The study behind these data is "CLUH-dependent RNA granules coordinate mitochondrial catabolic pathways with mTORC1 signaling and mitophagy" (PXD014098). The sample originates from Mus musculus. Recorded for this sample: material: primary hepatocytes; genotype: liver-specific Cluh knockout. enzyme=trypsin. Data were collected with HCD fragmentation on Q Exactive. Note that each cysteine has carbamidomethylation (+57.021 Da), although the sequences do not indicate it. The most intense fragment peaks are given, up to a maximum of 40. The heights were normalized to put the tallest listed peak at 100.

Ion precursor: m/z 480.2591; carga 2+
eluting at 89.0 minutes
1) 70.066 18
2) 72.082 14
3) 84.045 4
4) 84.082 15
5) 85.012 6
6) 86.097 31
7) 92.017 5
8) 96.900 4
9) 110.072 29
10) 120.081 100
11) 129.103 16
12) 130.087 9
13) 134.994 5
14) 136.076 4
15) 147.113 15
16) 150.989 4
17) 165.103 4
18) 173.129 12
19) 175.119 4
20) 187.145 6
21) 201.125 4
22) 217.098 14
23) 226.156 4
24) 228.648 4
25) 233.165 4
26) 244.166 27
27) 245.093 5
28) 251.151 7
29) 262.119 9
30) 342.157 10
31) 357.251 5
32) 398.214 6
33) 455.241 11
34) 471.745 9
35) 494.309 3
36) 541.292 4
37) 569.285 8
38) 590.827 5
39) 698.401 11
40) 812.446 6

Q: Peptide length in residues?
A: Length: 8 residues.

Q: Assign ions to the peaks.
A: 147.113 -> y1 +K, 244.166 -> y2 +P, 357.251 -> y3 +L, 494.309 -> y4 +H, 698.401 -> y6 +GF, 812.446 -> y7 +N, 262.119 -> b2 +FN, 129.103 -> y1-H2O, 130.087 -> y1-NH3, 226.156 -> y2-H2O, 398.214 -> y7-NH3²⁺, 245.093 -> b2-NH3, 471.745 -> parent-NH3²⁺, 251.151 -> int(HL), 342.157 -> int(GFH), 455.241 -> int(GFHL), 70.066 -> Imm-P, 84.082 -> Imm-K-NH3, 86.097 -> Imm-L/I, 110.072 -> Imm-H, 120.081 -> Imm-F

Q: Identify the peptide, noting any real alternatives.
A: FNGFHLPK [0.99]

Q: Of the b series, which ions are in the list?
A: b2.